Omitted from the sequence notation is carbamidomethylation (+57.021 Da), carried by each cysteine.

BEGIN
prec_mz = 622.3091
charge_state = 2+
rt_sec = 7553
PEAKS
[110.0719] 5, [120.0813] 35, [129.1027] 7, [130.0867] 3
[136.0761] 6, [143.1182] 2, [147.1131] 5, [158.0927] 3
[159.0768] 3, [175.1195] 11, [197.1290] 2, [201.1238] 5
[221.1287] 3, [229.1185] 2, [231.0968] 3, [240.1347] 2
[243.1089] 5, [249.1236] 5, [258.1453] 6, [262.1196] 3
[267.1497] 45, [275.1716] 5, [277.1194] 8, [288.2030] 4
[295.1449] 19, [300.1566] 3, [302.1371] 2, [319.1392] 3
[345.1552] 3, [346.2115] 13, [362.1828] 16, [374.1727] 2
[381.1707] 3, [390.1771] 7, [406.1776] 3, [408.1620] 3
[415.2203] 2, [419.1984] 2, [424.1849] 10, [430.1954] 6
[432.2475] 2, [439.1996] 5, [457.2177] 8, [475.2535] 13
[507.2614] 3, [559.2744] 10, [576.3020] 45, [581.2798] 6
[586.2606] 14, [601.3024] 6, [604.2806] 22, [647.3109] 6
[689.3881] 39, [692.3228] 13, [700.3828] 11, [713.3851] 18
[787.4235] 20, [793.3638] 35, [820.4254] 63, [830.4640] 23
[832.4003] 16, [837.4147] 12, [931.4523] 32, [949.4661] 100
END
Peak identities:
y1 +K: 147.11
y2 +Q: 275.17
y3 +A: 346.21
y4 +E: 475.25
y5 +T: 576.30
y6 +L: 689.39
y7 +M: 820.43
y8 +E: 949.47
b2 +FF: 295.14
b3 +E: 424.18
y1-18: 129.10
y1-17: 130.09
y2-17: 258.15
y5-17: 559.27
y8-18: 931.45
b3-18: 406.18
a2: 267.15
internal-TE: 231.10
internal-FE-28: 249.12
internal-FE: 277.12
internal-TEA: 302.14
internal-EML: 374.17
internal-FEM: 408.16
internal-LTEA: 415.22
internal-TEAQ: 430.20
F immonium: 120.08
Best hit: FFEMLTEAQK (very high)
Modifications: none; Elemental formula: C57H86N12O17S; Calculated monoisotopic mass: 1242.5955 Da; Precursor mass error: +6.6 ppm; Share of listed intensity explained: 61%; Bond coverage: 8 of 9; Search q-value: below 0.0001; Neutral mass: 1242.604 Da; Order not shown by the fragments: none

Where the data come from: Species listed for the study: Homo sapiens and Toxoplasma gondii RH. Conditions of this sample: strain: RH AP2XII-1 mAID / AP2XI-2 mAID; material: infected human foreskin fibroblast cells; genotype: AP2XII-1 and AP2XI-2 conditional double knockdown (auxin-inducible degron); treatment: indole-3-acetic acid (AP2 depletion); time: 48 h; medium: DMEM with 10% fetal bovine serum. The protein sample was treated with trypsin for digestion. Spectra from Q Exactive HF.